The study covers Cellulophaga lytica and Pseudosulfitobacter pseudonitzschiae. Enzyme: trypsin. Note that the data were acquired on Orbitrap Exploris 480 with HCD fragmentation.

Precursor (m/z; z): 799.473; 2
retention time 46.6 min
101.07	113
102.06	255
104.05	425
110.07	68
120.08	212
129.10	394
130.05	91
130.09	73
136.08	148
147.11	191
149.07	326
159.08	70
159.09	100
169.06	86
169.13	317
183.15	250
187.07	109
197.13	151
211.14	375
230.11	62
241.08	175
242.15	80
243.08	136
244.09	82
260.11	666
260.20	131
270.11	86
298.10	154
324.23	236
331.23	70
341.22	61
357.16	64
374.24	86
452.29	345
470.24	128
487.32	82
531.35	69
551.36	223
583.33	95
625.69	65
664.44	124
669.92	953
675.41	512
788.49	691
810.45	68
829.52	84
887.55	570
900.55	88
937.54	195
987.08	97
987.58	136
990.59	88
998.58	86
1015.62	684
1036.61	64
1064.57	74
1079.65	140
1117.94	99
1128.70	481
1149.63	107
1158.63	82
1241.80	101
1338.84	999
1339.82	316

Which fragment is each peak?
147.11 is y1 +K | 260.20 is y2 +I | 331.23 is y3 +A | 531.35 is y5 +SI | 675.41 is y7 +GS | 788.49 is y8 +I | 887.55 is y9 +V | 1015.62 is y10 +Q | 1128.70 is y11 +L | 1338.84 is y13 +PL | 669.92 is y13 2+ | 260.11 is b2 +MQ | 357.16 is b3 +P | 470.24 is b4 +L | 583.33 is b5 +L | 810.45 is b7 +QV | 129.10 is y1-H2O | 130.09 is y1-NH3 | 998.58 is y10-NH3 | 243.08 is b2-NH3 | 183.15 is internal PL-CO | 211.14 is internal PL | 242.15 is internal LQ | 324.23 is internal PLL | 452.29 is internal QPLL | 551.36 is internal PLLQV | 664.44 is internal PLLQVI | 101.07 is imm. Q | 104.05 is imm. M

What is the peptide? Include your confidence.
MQPLLQVIGSSIAIK - almost certain

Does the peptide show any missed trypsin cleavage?
Missed cleavages: none.

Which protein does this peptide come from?
DUF1795 domain-containing protein (Celly_3046, F0RDC1, Cellulophaga lytica), residues 151 to 165.